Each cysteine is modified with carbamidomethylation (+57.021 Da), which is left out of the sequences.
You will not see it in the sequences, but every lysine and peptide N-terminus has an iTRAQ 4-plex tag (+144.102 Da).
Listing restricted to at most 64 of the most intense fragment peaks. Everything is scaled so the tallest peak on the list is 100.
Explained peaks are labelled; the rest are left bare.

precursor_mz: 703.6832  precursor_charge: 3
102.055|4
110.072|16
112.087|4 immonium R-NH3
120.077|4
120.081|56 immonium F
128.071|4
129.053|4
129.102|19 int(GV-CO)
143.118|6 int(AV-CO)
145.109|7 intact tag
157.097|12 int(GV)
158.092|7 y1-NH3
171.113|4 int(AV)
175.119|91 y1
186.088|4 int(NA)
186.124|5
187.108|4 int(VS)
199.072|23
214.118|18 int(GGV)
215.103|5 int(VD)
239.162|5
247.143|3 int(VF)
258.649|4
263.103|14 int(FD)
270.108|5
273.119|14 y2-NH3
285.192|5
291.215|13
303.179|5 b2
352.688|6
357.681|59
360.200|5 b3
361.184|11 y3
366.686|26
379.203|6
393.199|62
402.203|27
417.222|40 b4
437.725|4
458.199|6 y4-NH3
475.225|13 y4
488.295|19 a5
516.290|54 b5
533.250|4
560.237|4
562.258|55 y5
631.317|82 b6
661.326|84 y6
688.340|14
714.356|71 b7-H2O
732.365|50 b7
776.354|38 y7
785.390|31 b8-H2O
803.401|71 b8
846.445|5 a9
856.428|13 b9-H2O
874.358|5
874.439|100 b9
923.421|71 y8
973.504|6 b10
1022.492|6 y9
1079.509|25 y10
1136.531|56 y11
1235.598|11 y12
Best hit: GTGGVDTAAVGGVFDVSNADR - high, 99%
Modified residues: only the fixed ones; Elemental formula: C85[13C]3H141N26[15N]O33; Precursor mass error: +1.0 ppm; Matched intensity: 80%; Cleavages seen: 18 of 20; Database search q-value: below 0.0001; Protein: Creatine kinase B-type (Ckb, Q04447); Protein's organism: Mus musculus; Measured neutral mass: 2108.028 Da

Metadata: Sample species: Mus musculus. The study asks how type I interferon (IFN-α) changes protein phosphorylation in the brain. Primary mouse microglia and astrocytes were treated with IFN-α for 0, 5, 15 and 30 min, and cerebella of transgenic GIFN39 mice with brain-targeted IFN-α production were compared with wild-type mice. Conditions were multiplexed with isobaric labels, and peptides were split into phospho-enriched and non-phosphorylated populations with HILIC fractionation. Recorded for this sample: material: primary astrocytes; extract: singly phosphorylated peptides; fraction: 2. Peptides were produced with trypsin as the protease. Spectra were acquired on Q Exactive.